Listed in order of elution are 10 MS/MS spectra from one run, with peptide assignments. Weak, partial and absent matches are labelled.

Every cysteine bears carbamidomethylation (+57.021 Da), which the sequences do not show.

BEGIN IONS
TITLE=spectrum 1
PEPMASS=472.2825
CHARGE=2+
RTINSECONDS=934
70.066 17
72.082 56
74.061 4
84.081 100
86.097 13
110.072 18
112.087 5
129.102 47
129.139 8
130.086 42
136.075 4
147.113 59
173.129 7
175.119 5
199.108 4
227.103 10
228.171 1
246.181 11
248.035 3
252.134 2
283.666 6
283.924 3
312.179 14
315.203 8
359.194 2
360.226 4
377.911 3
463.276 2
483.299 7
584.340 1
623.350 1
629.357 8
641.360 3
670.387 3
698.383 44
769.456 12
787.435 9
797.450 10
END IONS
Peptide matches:
1. KIDLNNVK (long shot)
Annotated peaks:
72.082,imm(V)
84.081,imm(K-NH3)
86.097,imm(L/I)
129.102,y1-H2O
130.086,y1-NH3
147.113,y1
228.171,y2-H2O
246.181,y2
283.666,b5-H2O++
360.226,y3
463.276,precursor-H2O++
584.340,b5
670.387,a6
698.383,b6
769.456,a7
797.450,b7

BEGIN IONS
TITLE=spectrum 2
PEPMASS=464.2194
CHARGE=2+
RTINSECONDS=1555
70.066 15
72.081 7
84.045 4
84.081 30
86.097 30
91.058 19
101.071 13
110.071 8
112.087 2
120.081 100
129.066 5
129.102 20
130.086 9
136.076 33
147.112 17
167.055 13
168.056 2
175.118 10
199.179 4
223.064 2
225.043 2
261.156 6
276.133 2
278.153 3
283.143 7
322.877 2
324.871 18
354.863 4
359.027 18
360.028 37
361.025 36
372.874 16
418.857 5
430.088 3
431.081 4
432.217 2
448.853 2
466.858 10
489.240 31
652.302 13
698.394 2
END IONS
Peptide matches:
1. GAFYGGNGGK (very likely)
Explained intensity: 50%
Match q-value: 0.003
Annotated peaks:
84.081,imm(K-NH3)
101.071,a2
120.081,imm(F)
129.066,b2
129.102,y1-H2O
130.086,y1-NH3
136.076,imm(Y)
147.112,y1
261.156,y3
276.133,b3
432.217,y5
489.240,y6
652.302,y7

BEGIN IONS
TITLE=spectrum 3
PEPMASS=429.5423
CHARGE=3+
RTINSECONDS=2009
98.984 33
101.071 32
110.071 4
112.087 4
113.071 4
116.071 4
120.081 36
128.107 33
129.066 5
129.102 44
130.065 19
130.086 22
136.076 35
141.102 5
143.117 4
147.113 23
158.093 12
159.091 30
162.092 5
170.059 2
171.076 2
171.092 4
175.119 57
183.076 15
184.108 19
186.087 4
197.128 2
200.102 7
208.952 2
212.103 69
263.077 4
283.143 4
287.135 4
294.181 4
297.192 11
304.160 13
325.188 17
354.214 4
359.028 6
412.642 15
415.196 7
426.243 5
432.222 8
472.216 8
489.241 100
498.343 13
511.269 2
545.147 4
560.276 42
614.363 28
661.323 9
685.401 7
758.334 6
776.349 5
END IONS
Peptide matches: unknown

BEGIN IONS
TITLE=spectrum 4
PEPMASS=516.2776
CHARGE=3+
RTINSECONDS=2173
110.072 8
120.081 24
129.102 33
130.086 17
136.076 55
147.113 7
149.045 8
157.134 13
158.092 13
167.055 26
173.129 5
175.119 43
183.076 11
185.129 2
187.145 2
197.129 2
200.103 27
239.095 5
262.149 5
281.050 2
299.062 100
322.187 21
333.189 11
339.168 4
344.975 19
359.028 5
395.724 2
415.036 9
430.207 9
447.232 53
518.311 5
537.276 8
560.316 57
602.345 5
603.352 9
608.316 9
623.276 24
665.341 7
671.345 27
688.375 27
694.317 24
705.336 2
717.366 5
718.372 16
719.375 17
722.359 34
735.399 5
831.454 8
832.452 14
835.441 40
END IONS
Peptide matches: unassigned

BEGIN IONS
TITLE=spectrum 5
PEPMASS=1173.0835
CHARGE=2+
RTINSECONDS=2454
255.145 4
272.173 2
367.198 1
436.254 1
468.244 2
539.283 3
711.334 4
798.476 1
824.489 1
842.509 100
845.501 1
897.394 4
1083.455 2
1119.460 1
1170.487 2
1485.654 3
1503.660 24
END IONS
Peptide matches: no peptide assigned

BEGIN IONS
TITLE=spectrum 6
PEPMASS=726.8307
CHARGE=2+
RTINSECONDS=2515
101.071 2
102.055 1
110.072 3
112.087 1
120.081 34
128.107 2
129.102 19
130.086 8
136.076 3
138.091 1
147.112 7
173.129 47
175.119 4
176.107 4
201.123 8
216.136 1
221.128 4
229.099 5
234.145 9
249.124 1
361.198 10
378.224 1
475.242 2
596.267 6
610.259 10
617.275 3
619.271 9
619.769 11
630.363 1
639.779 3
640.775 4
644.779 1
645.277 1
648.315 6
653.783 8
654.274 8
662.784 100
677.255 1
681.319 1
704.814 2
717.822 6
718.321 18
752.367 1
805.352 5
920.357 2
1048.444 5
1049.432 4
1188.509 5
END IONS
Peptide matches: no peptide assigned

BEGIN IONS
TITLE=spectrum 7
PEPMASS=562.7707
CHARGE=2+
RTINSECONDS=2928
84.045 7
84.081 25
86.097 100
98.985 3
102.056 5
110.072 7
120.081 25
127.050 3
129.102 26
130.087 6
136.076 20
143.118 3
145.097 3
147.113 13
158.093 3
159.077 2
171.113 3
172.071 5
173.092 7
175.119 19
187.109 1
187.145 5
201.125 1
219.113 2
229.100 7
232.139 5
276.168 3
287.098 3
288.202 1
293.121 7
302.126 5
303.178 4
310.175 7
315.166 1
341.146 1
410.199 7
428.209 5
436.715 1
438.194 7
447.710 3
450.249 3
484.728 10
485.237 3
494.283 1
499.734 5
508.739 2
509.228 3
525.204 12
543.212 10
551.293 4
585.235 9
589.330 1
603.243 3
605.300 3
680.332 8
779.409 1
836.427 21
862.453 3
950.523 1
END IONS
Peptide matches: none found

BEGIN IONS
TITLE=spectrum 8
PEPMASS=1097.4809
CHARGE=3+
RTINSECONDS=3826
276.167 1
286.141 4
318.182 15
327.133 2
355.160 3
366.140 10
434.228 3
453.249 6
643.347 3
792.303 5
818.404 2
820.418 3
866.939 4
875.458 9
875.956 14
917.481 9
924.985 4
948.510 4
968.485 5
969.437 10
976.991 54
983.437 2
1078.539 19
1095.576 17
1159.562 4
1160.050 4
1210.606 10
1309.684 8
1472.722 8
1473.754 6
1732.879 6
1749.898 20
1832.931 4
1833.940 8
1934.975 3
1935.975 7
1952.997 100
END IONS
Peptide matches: no reliable match

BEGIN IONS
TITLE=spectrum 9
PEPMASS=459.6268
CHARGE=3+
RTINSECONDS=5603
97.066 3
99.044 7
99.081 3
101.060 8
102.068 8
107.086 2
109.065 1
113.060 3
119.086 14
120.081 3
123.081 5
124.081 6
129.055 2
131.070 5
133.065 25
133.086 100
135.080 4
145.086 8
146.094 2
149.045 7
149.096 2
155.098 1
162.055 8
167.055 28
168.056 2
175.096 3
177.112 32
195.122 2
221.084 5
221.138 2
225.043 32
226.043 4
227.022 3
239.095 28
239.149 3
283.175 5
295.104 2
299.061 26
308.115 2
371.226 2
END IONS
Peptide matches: unidentified

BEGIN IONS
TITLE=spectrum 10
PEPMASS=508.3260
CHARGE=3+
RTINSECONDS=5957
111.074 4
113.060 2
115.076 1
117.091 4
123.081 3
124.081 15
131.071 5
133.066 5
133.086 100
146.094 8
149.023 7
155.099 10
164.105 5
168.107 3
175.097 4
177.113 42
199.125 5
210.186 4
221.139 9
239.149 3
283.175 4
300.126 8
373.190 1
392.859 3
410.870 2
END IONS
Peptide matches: no confident match

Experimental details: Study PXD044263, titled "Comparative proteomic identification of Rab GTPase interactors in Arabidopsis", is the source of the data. Sample organism: Arabidopsis thaliana. Sample details: strain: Col-0; material: roots; treatment: naphthyl acetic acid; dose: 5 µM; time: 3 days after treatment (17 days growth); medium: 0.3x Murashige and Skoog, 1% sucrose, liquid; extract: anti-GFP co-immunoprecipitation of crosslinked microsomes. Cleavage enzyme: trypsin. Instrument used: Q Exactive.